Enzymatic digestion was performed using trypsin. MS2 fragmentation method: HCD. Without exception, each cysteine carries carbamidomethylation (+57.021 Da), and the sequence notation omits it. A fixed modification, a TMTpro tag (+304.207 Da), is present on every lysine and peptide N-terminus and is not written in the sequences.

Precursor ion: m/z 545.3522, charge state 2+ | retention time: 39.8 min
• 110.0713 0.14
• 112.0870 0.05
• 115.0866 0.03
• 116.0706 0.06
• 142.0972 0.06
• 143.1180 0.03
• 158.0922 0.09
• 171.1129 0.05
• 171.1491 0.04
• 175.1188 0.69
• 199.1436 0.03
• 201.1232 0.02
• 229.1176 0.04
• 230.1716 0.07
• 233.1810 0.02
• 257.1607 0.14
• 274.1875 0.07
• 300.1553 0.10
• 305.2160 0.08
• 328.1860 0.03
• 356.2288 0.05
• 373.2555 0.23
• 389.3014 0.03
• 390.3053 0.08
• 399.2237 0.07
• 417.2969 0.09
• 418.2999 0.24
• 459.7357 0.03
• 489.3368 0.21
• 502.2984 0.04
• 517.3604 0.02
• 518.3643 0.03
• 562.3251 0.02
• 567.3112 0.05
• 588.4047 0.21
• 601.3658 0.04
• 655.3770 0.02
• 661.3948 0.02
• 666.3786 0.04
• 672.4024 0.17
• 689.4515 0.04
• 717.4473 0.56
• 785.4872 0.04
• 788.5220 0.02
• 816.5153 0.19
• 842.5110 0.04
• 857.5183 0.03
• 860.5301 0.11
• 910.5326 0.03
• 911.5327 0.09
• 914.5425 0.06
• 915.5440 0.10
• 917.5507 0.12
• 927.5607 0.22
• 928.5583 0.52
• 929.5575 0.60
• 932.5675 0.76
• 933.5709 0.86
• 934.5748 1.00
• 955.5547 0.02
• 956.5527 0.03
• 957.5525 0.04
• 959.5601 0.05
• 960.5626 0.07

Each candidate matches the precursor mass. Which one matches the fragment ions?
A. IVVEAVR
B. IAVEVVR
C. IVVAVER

Best fit: B
Ion types: b and y; matched: 6 for A, 11 for B and 4 for C.

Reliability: secure, 99%
Marked peaks: Imm-R-NH3 = 112.0870 | y1-NH3+ = 158.0922 | y1+ = 175.1188 | y2-NH3+ = 257.1607 | y2+ = 274.1875 | int. AVE = 300.1553 | intact tag = 305.2160 | int. VEV = 328.1860 | y3-NH3+ = 356.2288 | y3+ = 373.2555 | a1+ = 390.3053 | int. AVEV = 399.2237 | b1+ = 418.2999 | b2+ = 489.3368 | y4+ = 502.2984 | b3+ = 588.4047 | y5+ = 601.3658 | y6-NH3+ = 655.3770 | y6+ = 672.4024 | a4+ = 689.4515 | b4+ = 717.4473 | a5+ = 788.5220 | b5+ = 816.5153